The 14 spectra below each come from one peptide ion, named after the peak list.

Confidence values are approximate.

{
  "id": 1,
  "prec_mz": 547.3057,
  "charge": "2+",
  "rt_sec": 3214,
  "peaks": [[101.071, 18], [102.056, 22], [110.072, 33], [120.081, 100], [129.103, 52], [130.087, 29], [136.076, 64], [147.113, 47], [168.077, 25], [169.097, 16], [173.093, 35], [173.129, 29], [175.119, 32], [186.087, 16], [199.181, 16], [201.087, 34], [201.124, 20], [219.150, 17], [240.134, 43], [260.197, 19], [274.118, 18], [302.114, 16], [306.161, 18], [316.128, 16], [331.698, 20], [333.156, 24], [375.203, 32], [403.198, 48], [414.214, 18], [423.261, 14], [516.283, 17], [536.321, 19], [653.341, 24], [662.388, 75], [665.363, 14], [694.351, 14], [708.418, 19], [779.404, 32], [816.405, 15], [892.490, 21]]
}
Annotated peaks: 147.113: y1; 260.197: y2; 423.261: y3; 662.388: y6; 331.698: y6 2+; 186.087: b2; 333.156: b3; 129.103: y1-H2O; 130.087: y1-NH3; 168.077: b2-H2O; 316.128: b3-NH3; 414.214: b4-H2O; 653.341: b7-H2O; 816.405: b8-H2O; 101.071: a1; 169.097: internal PA; 240.134: internal PAA; 403.198: internal PAAY; 516.283: internal PAAYI; 120.081: imm F; 136.076: imm Y
Suggested sequence: QGFVPAAYIK
How sure: firm
Lower-ranked matches: none found
Formula: C53H80N12O13; Calculated mass: 1092.5968 Da; Backbone bonds with an ion: 6 of 9; Protein match: Spectrin alpha chain (alpha-Spec, P13395); Residues: 1016-1025

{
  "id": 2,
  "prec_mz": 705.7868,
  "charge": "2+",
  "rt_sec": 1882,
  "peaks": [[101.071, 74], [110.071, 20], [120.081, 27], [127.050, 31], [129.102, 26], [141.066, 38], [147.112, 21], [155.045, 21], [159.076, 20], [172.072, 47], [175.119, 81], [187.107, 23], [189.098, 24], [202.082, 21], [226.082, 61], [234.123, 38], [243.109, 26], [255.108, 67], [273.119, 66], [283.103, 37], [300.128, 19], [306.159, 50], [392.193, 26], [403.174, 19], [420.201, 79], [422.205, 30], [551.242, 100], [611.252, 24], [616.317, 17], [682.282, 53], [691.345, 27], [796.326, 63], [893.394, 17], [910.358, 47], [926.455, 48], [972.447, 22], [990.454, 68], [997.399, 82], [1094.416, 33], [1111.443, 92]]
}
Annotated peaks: 175.119: y1; 306.159: y2; 420.201: y3; 551.242: y4; 682.282: y5; 796.326: y6; 997.399: y8; 1111.443: y9; 172.072: b2; 300.128: b3; 403.174: y3-NH3; 1094.416: y9-NH3; 611.252: y10-H2O 2+; 155.045: b2-NH3; 283.103: b3-NH3; 202.082: internal NS; 243.109: internal NQ; 101.071: imm Q
Suggested sequence: GNQNSNNMMNMR
How sure: firm
Lower-ranked matches: none found
Formula: C51H87N21O20S3; Calculated mass: 1409.5598 Da; Backbone bonds with an ion: 9 of 11; Protein match: Trailer hitch, isoform H (tral, M9PF20); Residues: 363-374

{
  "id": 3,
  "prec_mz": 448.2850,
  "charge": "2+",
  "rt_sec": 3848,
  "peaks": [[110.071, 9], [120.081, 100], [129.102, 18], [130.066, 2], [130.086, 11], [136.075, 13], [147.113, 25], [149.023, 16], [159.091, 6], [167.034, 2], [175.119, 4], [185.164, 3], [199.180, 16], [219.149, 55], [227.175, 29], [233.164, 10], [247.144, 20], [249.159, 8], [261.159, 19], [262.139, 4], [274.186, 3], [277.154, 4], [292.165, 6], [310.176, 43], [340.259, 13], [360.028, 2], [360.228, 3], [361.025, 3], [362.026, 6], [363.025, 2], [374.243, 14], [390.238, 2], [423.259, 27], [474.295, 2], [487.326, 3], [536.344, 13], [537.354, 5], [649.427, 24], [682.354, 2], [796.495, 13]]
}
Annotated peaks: 147.113: y1; 310.176: y2; 423.259: y3; 536.344: y4; 649.427: y5; 796.495: y6; 247.144: b2; 360.228: b3; 129.102: y1-H2O; 130.086: y1-NH3; 292.165: y2-H2O; 390.238: y6-NH3 2+; 219.149: a2; 199.180: internal LI-CO; 227.175: internal LI; 233.164: internal FL-CO; 249.159: internal LY-CO; 261.159: internal FL; 277.154: internal LY; 340.259: internal LIL; 374.243: internal FLI; 487.326: internal FLIL; 120.081: imm F; 136.075: imm Y
Suggested sequence: VFLILYK
How sure: firm
Lower-ranked matches: none found
Formula: C47H74N8O9; Calculated mass: 894.5579 Da; Backbone bonds with an ion: 6 of 6; Protein match: Eukaryotic translation initiation factor 3 subunit L (eIF3l, Q9VTU4); Residues: 97-103

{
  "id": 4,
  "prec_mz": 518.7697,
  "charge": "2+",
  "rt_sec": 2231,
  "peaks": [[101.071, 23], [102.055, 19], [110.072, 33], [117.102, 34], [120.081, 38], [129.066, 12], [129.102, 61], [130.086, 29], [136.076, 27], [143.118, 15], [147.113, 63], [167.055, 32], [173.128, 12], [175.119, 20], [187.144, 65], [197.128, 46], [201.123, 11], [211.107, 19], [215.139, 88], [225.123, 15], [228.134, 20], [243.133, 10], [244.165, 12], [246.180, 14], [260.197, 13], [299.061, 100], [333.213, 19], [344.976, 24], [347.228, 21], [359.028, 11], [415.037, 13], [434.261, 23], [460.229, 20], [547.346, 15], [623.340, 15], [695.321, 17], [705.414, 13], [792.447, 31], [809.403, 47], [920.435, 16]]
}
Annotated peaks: 147.113: y1; 260.197: y2; 347.228: y3; 623.340: y5; 809.403: y7; 228.134: b2; 129.102: y1-H2O; 130.086: y1-NH3; 920.435: y8-NH3; 460.229: y8-H2O 2+; 211.107: b2-NH3; 101.071: imm Q; 102.055: imm E; 120.081: imm F
Suggested sequence: VQGEFESLK
How sure: firm
Lower-ranked matches: none found
Formula: C46H73N11O16; Calculated mass: 1035.5237 Da; Backbone bonds with an ion: 5 of 8

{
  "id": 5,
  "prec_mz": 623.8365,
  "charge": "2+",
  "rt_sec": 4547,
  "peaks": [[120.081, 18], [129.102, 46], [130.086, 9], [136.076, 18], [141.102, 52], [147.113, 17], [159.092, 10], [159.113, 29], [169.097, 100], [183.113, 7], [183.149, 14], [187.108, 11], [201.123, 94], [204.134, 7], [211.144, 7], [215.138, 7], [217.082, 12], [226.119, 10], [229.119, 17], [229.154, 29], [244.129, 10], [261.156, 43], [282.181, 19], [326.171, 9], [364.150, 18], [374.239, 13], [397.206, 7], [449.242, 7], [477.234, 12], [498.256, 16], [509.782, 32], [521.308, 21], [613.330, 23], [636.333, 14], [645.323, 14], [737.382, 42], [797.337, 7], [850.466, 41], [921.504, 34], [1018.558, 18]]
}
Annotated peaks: 147.113: y1; 261.156: y2; 374.239: y3; 521.308: y4; 636.333: y5; 737.382: y6; 850.466: y7; 921.504: y8; 1018.558: y9; 509.782: y9 2+; 229.119: b2; 326.171: b3; 397.206: b4; 129.102: y1-H2O; 130.086: y1-NH3; 244.129: y2-NH3; 201.123: a2; 141.102: internal PA-CO; 169.097: internal PA; 183.149: internal LP-CO; 211.144: internal LP; 215.138: internal IT; 217.082: internal TD; 282.181: internal LPA; 364.150: internal TDF; 477.234: internal ITDF; 498.256: internal PAITD; 645.323: internal PAITDF; 120.081: imm F
Suggested sequence: DLPAITDFINK
How sure: firm
Lower-ranked matches: none found
Formula: C57H91N13O18; Calculated mass: 1245.6605 Da; Backbone bonds with an ion: 9 of 10; Protein match: Thioredoxin domain-containing protein 5 homolog (prtp, Q9VYV3); Residues: 132-142

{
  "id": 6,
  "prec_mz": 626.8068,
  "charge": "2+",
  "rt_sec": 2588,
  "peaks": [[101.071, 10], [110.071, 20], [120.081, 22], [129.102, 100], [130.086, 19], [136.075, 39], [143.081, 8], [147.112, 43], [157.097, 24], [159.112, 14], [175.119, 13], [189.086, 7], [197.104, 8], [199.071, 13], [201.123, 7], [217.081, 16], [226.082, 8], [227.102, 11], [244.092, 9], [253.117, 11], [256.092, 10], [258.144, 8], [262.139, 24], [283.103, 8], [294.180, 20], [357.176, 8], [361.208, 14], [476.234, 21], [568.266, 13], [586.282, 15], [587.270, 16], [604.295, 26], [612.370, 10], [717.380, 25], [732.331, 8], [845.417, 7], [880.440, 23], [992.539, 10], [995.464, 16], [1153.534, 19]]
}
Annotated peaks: 147.112: y1; 262.139: y2; 361.208: y3; 476.234: y4; 604.295: y5; 717.380: y6; 880.440: y7; 995.464: y8; 1153.534: y10; 157.097: b2; 258.144: b3; 130.086: y1-NH3; 586.282: y5-H2O; 587.270: y5-NH3; 568.266: y10-H2O 2+; 129.102: a2; 189.086: internal TD-CO; 199.071: internal TD-H2O; 217.081: internal TD; 244.092: internal QD; 357.176: internal IQD; 101.071: imm Q; 136.075: imm Y
Suggested sequence: VGTDYIQDVDK
How sure: firm
Lower-ranked matches: none found
Formula: C54H85N13O21; Calculated mass: 1251.5983 Da; Backbone bonds with an ion: 10 of 10; Protein match: GEO09659p1 (Dmel\CG13220, Q6NP72); Residues: 139-149

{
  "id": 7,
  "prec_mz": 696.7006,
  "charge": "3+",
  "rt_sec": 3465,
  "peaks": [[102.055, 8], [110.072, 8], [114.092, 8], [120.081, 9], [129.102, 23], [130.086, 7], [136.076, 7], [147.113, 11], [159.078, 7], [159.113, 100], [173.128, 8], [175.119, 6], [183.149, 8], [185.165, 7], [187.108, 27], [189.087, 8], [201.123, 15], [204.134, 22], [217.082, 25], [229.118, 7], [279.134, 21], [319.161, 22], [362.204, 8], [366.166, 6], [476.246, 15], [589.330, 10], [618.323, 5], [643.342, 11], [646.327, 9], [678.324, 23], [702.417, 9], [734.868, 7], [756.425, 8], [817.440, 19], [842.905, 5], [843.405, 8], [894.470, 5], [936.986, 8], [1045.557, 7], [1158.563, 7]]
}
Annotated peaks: 147.113: y1; 362.204: y3; 476.246: y4; 589.330: y5; 702.417: y6; 817.440: y7; 1045.557: y9; 159.078: b2; 643.342: b6; 756.425: b7; 1158.563: b11; 129.102: y1-H2O; 130.086: y1-NH3; 102.055: imm E
Suggested sequence: TGKVEQISAEDIDLINSQK
How sure: firm
Lower-ranked matches: none found
Formula: C88H150N24O34; Calculated mass: 2087.0746 Da; Backbone bonds with an ion: 11 of 18; Protein match: FACT complex subunit Ssrp1 (Ssrp, Q05344); Residues: 37-55

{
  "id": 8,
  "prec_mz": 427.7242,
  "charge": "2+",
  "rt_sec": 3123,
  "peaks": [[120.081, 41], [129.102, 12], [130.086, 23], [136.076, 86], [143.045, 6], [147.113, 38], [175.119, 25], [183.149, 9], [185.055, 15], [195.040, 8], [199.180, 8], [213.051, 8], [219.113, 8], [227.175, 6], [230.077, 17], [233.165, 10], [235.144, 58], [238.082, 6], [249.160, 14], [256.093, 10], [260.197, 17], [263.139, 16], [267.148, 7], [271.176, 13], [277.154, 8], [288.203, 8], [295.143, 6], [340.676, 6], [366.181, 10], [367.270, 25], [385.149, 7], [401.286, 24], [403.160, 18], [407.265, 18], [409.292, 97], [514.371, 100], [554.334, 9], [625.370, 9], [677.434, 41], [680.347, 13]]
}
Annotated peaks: 147.113: y1; 260.197: y2; 407.265: y3; 554.334: y4; 625.370: y5; 230.077: b2; 129.102: y1-H2O; 130.086: y1-NH3; 213.051: b2-NH3; 366.181: internal AFF; 120.081: imm F
Suggested sequence: DNAFFIK
How sure: firm
Lower-ranked matches: none found
Formula: C41H59N9O11; Calculated mass: 853.4334 Da; Backbone bonds with an ion: 5 of 6; Protein match: tRNA (cytosine(34)-C(5))-methyltransferase (Nsun2, Q9W4M9); Residues: 38-44

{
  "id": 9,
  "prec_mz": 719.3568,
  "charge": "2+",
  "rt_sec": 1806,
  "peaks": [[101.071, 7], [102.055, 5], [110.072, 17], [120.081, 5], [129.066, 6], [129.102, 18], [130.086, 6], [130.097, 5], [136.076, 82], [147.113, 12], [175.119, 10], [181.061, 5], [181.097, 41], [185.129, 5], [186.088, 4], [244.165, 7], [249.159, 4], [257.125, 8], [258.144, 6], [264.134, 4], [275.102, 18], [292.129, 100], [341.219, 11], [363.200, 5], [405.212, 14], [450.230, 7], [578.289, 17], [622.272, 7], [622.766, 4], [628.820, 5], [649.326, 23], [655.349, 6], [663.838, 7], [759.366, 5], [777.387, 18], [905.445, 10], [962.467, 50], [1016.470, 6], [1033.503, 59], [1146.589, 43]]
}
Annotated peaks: 175.119: y1; 363.200: y3; 450.230: y4; 578.289: y6; 649.326: y7; 777.387: y8; 905.445: y9; 962.467: y10; 1033.503: y11; 1146.589: y12; 292.129: b2; 405.212: b3; 1016.470: y11-NH3; 628.820: y13-H2O 2+; 275.102: b2-NH3; 264.134: a2; 129.066: internal AG; 185.129: internal IA; 186.088: internal GQ; 257.125: internal QQ; 101.071: imm Q; 136.076: imm Y
Suggested sequence: YQIAGQQAGASTSR
How sure: firm
Lower-ranked matches: none found
Formula: C59H96N20O22; Calculated mass: 1436.7008 Da; Backbone bonds with an ion: 10 of 13

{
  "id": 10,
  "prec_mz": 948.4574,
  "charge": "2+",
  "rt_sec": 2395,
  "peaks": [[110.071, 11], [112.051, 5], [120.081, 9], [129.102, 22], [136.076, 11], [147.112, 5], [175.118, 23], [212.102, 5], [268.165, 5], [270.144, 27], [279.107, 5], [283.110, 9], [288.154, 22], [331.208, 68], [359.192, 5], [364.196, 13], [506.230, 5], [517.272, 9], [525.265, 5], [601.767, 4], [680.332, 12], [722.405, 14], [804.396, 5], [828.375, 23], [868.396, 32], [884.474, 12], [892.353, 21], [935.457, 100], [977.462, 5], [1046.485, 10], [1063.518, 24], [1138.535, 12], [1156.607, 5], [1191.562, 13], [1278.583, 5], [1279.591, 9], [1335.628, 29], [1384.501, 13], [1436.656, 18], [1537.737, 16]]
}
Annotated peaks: 175.118: y1; 331.208: y3; 517.272: y5; 680.332: y6; 935.457: y9; 1063.518: y10; 1191.562: y11; 1335.628: y13; 1436.656: y14; 1537.737: y15; 288.154: b3; 359.192: b4; 1046.485: y10-NH3; 270.144: b3-H2O; 136.076: imm Y
Suggested sequence: SSIATTGSQQPSAYADGVR
How sure: firm
Lower-ranked matches: none found
Formula: C78H126N24O31; Calculated mass: 1894.9021 Da; Backbone bonds with an ion: 11 of 18; Protein match: Armadillo segment polarity protein (arm, P18824); Residues: 560-578

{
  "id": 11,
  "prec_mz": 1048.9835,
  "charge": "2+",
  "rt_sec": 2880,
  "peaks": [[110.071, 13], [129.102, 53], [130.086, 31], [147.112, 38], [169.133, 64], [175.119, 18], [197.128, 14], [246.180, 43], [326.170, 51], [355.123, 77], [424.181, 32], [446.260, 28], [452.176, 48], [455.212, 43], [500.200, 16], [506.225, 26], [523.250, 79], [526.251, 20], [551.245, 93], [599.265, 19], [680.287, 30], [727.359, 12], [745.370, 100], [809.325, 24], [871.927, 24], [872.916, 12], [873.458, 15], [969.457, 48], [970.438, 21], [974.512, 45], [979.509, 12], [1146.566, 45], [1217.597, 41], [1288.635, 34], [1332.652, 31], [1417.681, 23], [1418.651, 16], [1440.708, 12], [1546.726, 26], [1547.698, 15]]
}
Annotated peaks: 147.112: y1; 246.180: y2; 446.260: y4; 745.370: y7; 873.458: y8; 974.512: y9; 1146.566: y11; 1217.597: y12; 1288.635: y13; 1417.681: y14; 1546.726: y15; 871.927: y17 2+; 355.123: b3; 452.176: b4; 551.245: b5; 680.287: b6; 809.325: b7; 129.102: y1-H2O; 130.086: y1-NH3; 727.359: y7-H2O; 424.181: a4; 523.250: a5; 169.133: internal PV-CO; 197.128: internal PV; 326.170: internal PVE; 455.212: internal PVEE; 500.200: internal PSDAE; 526.251: internal PVEEA; 599.265: internal PSDAEV
Suggested sequence: [-17.0265]-QENPVEEAAGDTKPSDAEVK
How sure: firm
Lower-ranked matches: none found
Formula: C87H137N23O37; Calculated mass: 2095.9546 Da; Backbone bonds with an ion: 13 of 19

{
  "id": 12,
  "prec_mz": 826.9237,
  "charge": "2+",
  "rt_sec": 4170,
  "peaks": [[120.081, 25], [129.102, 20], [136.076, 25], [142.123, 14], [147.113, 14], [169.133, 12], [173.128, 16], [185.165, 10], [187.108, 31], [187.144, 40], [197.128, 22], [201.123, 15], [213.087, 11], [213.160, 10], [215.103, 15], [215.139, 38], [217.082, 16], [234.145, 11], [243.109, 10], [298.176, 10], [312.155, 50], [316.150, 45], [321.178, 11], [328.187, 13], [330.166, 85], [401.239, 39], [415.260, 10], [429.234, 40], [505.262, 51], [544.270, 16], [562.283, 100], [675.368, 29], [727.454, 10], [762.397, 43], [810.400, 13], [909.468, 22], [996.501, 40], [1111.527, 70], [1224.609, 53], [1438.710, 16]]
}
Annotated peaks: 147.113: y1; 234.145: y2; 321.178: y3; 505.262: y5; 562.283: y6; 675.368: y7; 762.397: y8; 909.468: y9; 996.501: y10; 1111.527: y11; 1224.609: y12; 1438.710: y14; 215.139: b2; 330.166: b3; 429.234: b4; 129.102: y1-H2O; 544.270: y6-H2O; 197.128: b2-H2O; 312.155: b3-H2O; 187.144: a2; 401.239: a4; 173.128: internal SL-CO; 185.165: internal VL-CO; 187.108: internal DV-CO; 201.123: internal SL; 213.160: internal VL; 215.103: internal DV; 217.082: internal TD; 316.150: internal TDV; 328.187: internal DVL; 120.081: imm F
Suggested sequence: ITDVLDSFSLGPSSSK
How sure: firm
Lower-ranked matches: none found
Formula: C72H117N17O27; Calculated mass: 1651.8305 Da; Backbone bonds with an ion: 13 of 15; Protein match: Guanine nucleotide-binding protein-like 3 homolog (Ns1, Q8MT06); Residues: 553-568

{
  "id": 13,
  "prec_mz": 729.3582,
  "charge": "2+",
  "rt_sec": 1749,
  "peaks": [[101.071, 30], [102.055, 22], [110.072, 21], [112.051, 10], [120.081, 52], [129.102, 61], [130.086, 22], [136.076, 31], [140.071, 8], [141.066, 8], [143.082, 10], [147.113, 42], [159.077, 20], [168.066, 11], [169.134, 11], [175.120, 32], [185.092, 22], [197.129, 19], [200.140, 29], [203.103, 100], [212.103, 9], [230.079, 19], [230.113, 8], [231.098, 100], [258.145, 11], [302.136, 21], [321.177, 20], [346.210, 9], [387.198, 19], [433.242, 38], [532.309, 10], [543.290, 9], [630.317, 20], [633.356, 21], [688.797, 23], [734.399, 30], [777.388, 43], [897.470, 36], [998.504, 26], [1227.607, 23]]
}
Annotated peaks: 147.113: y1; 346.210: y3; 433.242: y4; 532.309: y5; 633.356: y6; 734.399: y7; 897.470: y8; 998.504: y9; 1227.607: y12; 231.098: b2; 302.136: b3; 129.102: y1-H2O; 130.086: y1-NH3; 258.145: y2-NH3; 203.103: a2; 141.066: internal GT-H2O; 159.077: internal GT; 212.103: internal AGT-H2O; 230.113: internal AGT; 101.071: imm Q; 102.055: imm E; 136.076: imm Y
Suggested sequence: TEAGTTYTTVSAQK
How sure: firm
Lower-ranked matches: none found
Formula: C61H100N16O25; Calculated mass: 1456.7046 Da; Backbone bonds with an ion: 10 of 13; Protein match: Transcription factor Dp (Dp, Q24318); Residues: 94-107

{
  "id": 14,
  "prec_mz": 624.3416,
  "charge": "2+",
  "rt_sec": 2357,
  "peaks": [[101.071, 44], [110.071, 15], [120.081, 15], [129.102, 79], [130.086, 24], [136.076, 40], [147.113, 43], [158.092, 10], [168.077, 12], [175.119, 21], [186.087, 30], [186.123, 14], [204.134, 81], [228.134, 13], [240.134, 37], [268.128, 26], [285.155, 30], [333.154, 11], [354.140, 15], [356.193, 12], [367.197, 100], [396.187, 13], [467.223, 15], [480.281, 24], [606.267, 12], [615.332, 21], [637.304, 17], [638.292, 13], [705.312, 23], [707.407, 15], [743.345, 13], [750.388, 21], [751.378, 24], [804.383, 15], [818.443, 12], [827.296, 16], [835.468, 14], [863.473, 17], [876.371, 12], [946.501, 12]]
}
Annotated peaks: 147.113: y1; 204.134: y2; 367.197: y3; 480.281: y4; 707.407: y6; 835.468: y7; 186.087: b2; 285.155: b3; 129.102: y1-H2O; 130.086: y1-NH3; 186.123: y2-H2O; 818.443: y7-NH3; 946.501: y8-NH3; 168.077: b2-H2O; 268.128: b3-NH3; 396.187: b4-NH3; 637.304: b6-H2O; 638.292: b6-NH3; 750.388: b7-H2O; 751.378: b7-NH3; 863.473: b8-H2O; 101.071: a1; 158.092: a2; 615.332: parent-H2O 2+; 228.134: internal VQ; 356.193: internal VQQ; 136.076: imm Y
Suggested sequence: QGVQQNLIYGK
How sure: firm
Lower-ranked matches: none found
Formula: C55H90N16O17; Calculated mass: 1246.6670 Da; Backbone bonds with an ion: 8 of 10; Protein match: Serine/threonine-protein kinase RIO1 (RIOK1, Q9VTL5); Residues: 473-483

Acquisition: The sample was obtained from Drosophila melanogaster. The proteins underwent trypsin digestion. MS/MS on Q Exactive, fragmentation by HCD.